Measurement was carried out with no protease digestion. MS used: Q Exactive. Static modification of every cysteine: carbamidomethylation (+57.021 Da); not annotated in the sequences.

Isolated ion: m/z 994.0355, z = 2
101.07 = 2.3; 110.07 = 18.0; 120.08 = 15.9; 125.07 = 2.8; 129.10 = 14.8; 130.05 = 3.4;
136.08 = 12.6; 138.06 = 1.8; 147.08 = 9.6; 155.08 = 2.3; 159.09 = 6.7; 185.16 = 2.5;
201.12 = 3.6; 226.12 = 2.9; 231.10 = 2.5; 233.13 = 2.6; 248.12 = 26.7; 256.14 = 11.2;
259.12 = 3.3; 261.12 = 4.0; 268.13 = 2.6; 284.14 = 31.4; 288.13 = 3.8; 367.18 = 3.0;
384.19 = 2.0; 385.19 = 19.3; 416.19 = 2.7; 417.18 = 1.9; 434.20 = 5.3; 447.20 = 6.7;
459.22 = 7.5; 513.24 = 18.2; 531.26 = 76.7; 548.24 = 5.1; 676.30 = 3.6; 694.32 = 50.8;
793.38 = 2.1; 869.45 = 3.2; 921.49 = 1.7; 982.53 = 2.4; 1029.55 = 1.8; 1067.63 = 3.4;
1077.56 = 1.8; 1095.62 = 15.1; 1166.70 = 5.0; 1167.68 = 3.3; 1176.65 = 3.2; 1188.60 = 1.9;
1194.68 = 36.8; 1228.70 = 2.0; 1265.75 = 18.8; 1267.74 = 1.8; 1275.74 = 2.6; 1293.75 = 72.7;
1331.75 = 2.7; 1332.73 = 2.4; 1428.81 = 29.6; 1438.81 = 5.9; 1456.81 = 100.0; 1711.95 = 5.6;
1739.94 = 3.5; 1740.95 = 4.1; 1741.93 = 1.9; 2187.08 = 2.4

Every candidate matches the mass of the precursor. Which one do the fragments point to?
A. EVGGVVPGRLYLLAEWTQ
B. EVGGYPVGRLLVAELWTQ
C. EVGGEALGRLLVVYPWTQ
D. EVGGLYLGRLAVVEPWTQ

Pick C, EVGGEALGRLLVVYPWTQ.

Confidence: very strong, 98%
Annotated peaks:
101.07	Imm-Q
130.05	y1-17
136.08	Imm-Y
147.08	y1
159.09	Imm-W
201.12	a2
231.10	y2-17
233.13	internal-YP-28
248.12	y2
256.14	internal-PW-28
261.12	internal-YP
268.13	b3-18
284.14	internal-PW
288.13	internal-WT
367.18	internal-PWT-18
385.19	internal-PWT
416.19	y3-18
417.18	y3-17
434.20	y3
447.20	internal-YPW
513.24	y4-18
531.26	y4
676.30	y5-18
694.32	y5
793.38	y6
869.45	b9
982.53	b10
1095.62	b11
1194.68	b12
1265.75	a13
1275.74	b13-18
1293.75	b13
1331.75	y11
1428.81	a14
1438.81	b14-18
1456.81	b14
1711.95	a16
1739.94	b16
1740.95	y16-18
1741.93	y16-17